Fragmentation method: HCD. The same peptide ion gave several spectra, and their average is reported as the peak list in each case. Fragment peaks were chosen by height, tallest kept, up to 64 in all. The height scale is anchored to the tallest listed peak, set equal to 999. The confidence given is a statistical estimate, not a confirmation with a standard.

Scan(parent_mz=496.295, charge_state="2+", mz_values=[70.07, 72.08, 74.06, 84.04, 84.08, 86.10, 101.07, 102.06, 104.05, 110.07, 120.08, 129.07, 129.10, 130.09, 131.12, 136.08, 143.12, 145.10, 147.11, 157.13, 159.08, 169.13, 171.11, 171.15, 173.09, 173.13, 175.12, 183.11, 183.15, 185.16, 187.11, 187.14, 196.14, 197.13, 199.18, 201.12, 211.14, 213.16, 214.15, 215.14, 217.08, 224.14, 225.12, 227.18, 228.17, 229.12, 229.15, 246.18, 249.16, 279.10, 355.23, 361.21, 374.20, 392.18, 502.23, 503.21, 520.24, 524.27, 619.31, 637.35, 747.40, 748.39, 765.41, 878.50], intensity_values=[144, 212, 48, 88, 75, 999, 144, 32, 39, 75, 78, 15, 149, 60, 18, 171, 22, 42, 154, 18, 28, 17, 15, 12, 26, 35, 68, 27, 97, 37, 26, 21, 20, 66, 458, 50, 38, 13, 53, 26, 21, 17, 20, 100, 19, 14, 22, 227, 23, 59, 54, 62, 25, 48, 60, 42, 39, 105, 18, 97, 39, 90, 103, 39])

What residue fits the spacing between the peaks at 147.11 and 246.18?
Observed difference: 99.07. Matching residue: valine (V). Residue mass: 99.07.

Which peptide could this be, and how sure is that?
LLQIYDVK
Certainty: 0.99

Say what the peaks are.
147.11  y1
246.18  y2
361.21  y3
524.27  y4
637.35  y5
765.41  y6
878.50  y7
227.18  b2
355.23  b3
129.10  y1-H2O
130.09  y1-NH3
228.17  y2-H2O
229.15  y2-NH3
747.40  y6-H2O
748.39  y6-NH3
374.20  y6-H2O^2
199.18  a2
279.10  internal-YD
392.18  internal-IYD
520.24  internal-QIYD
72.08  imm V
84.04  imm Q-NH3
84.08  imm K-NH3
86.10  imm L/I
101.07  imm Q
136.08  imm Y

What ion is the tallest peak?
The ion imm L/I accounts for m/z 86.10: the immonium ion of leucine or isoleucine.

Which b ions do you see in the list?
b2 and b3.

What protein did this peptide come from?
DNA-cytosine methyltransferase (dcm, P0AED9), residues 24 to 31.